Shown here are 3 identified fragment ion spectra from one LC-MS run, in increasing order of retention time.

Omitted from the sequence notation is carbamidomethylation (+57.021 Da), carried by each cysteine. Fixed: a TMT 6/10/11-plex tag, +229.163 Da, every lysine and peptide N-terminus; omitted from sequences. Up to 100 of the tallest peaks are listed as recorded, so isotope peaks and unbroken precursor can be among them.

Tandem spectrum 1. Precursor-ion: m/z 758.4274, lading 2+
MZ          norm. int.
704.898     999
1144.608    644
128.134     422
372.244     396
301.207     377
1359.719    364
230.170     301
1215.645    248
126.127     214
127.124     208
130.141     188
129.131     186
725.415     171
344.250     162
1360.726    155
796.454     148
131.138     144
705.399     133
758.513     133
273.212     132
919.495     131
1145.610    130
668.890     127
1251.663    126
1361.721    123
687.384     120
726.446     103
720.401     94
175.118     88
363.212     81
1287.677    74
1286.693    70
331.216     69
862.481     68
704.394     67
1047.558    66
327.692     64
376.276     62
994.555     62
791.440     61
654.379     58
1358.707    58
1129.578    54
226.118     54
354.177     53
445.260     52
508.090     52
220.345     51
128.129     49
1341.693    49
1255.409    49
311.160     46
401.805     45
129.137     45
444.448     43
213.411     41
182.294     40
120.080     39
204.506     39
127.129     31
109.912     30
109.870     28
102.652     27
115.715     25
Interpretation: AAPQGAAPTIFSR
Match confidence: 0.99
Ions assigned:
y1: 175.118
y6: 720.401
y7: 791.440
y8: 862.481
y9: 919.495
y10: 1047.558
y11: 1144.608
y12: 1215.645
b1: 301.207
b2: 372.244
b5: 654.379
b6: 725.415
b7: 796.454
b9: 994.555
a1: 273.212
a2: 344.250
PQ internal: 226.118
APQG internal: 354.177
imm F: 120.080
tag ion: 230.170
reporter: 126.127
reporter: 127.124
reporter: 127.129
reporter: 128.129
reporter: 128.134
reporter: 129.131
reporter: 129.137
reporter: 130.141
reporter: 131.138
y11+i: 1145.610

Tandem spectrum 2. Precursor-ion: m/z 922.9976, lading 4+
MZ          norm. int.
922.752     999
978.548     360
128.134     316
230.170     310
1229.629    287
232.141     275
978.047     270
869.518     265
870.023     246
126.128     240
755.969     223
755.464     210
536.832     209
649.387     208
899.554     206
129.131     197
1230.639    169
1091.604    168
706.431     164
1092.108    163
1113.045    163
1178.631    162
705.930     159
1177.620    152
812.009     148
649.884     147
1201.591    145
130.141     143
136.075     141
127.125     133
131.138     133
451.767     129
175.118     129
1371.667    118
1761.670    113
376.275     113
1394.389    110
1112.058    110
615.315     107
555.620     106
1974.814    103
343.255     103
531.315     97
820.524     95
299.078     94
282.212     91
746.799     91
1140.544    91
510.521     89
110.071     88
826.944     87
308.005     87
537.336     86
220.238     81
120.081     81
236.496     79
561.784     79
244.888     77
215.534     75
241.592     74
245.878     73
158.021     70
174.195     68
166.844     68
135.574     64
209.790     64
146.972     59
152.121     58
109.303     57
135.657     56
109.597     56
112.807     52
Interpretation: GEWIKPGAIVIDCGINYIPDDTKPN(deam)GR isolated at M+2
Match confidence: 0.90
Ions assigned:
y1: 175.118
y2: 232.141
y6(2+): 451.767
y9: 1229.629
y9(2+): 615.315
b5(2+): 536.832
b8(2+): 649.387
b9(2+): 705.930
b10(2+): 755.464
b11(2+): 812.009
b12(2+): 869.518
b14(2+): 978.047
b16(2+): 1091.604
imm Y: 136.075
tag ion: 230.170
reporter: 126.128
reporter: 127.125
reporter: 128.134
reporter: 129.131
reporter: 130.141
reporter: 131.138
b5(2+)+i: 537.336
b8(2+)+i: 649.884
b9(2+)+i: 706.431
b10(2+)+i: 755.969
b12(2+)+i: 870.023
b14(2+)+i: 978.548
b16(2+)+i: 1092.108
y9+i: 1230.639

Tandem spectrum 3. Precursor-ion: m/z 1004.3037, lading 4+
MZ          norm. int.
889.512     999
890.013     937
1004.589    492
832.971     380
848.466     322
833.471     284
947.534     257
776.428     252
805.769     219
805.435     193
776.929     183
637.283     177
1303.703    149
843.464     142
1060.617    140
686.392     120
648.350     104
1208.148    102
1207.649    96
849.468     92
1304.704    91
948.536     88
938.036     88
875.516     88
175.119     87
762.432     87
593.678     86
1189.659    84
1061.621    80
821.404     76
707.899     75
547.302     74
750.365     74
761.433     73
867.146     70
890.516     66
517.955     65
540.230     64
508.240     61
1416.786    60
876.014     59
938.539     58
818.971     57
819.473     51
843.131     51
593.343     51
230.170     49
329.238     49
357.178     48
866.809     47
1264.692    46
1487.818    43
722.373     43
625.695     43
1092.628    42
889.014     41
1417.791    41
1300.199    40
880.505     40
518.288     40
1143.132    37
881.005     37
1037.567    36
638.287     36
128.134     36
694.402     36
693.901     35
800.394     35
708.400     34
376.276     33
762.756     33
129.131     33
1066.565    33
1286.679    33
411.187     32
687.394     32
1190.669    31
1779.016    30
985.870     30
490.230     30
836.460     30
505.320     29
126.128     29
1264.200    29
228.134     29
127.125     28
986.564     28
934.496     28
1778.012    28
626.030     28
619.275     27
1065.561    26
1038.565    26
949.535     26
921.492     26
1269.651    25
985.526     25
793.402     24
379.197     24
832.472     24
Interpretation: VLEN(deam)TFRPQVHLLPPPSEELALNELVSLTCLVR
Match confidence: 0.95
Ions assigned:
y1: 175.119
y4: 547.302
y5: 648.350
y6: 761.433
y7: 848.466
y8: 947.534
y9: 1060.617
y10: 1189.659
y11: 1303.703
y12: 1416.786
y13: 1487.818
b1: 329.238
b4: 686.392
b10(2+): 707.899
b11(2+): 776.428
b11(3+): 517.955
b12(2+): 832.971
b13: 1778.012
b13(2+): 889.512
b13(3+): 593.343
b14(2+): 938.036
b14(3+): 625.695
b15(2+): 986.564
b18(2+): 1143.132
b19(2+): 1207.649
b19(3+): 805.435
b20(2+): 1264.200
b20(3+): 843.131
b21(3+): 866.809
b24(3+): 985.526
y11-17: 1286.679
y16-17(2+): 921.492
b13-18(2+): 880.505
QV internal: 228.134
LNE internal: 357.178
PPPS internal: 379.197
PPSE internal: 411.187
PPPSE internal: 508.240
PPSEE internal: 540.230
PPPSEE internal: 637.283
tag ion: 230.170
reporter: 126.128
reporter: 127.125
reporter: 128.134
reporter: 129.131
b11(3+)+i: 518.288
b13(3+)+i: 593.678
b14(3+)+i: 626.030
PPPSEE internal+i: 638.287
b4+i: 687.394
b10(2+)+i: 708.400
b11(2+)+i: 776.929
b19(3+)+i: 805.769
b12(2+)+i: 833.471
b20(3+)+i: 843.464
y7+i: 849.468
b21(3+)+i: 867.146
b13-18(2+)+i: 881.005
b13(2+)+i: 890.013
b13(2+)+2i: 890.516
b14(2+)+i: 938.539
y8+i: 948.536
y8+2i: 949.535
y9+i: 1061.621
y10+i: 1190.669
b19(2+)+i: 1208.148
b20(2+)+i: 1264.692
y11+i: 1304.704
y12+i: 1417.791
b13+i: 1779.016

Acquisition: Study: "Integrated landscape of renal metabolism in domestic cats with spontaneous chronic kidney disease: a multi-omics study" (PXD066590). The sample comes from Felis catus. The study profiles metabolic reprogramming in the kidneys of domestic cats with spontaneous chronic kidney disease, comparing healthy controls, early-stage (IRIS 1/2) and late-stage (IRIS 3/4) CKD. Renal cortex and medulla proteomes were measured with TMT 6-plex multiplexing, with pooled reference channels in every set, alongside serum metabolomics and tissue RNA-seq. The digesting enzyme was trypsin. The measurements were made on Orbitrap Fusion Lumos.